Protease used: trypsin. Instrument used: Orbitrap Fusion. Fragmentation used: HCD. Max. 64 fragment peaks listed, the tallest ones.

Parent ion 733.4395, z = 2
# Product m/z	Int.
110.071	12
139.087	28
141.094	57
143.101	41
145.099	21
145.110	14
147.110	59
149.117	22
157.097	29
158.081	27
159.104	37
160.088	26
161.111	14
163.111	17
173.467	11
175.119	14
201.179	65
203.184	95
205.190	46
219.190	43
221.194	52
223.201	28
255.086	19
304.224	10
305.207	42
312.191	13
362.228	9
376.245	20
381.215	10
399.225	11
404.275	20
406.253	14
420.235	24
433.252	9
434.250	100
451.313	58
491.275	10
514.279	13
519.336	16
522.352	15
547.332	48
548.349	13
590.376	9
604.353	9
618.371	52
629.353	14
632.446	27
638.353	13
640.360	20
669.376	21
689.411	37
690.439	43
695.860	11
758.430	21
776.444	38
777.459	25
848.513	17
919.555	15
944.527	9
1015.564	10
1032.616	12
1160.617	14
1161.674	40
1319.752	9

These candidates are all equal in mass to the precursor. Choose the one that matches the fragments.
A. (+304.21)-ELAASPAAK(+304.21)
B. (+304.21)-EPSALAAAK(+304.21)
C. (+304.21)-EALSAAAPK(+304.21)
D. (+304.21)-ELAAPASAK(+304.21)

Selected: A, (+304.21)-ELAASPAAK(+304.21).

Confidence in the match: 99%
Peak identities: {"305.207": "tag ion", "406.253": "a1", "434.250": "b1", "451.313": "y1", "519.336": "a2", "522.352": "y2", "547.332": "b2", "590.376": "a3", "618.371": "b3", "689.411": "b4", "690.439": "y4", "758.430": "b5-18", "776.444": "b5", "777.459": "y5", "848.513": "y6", "919.555": "y7", "944.527": "b7", "1015.564": "b8", "1032.616": "y8"}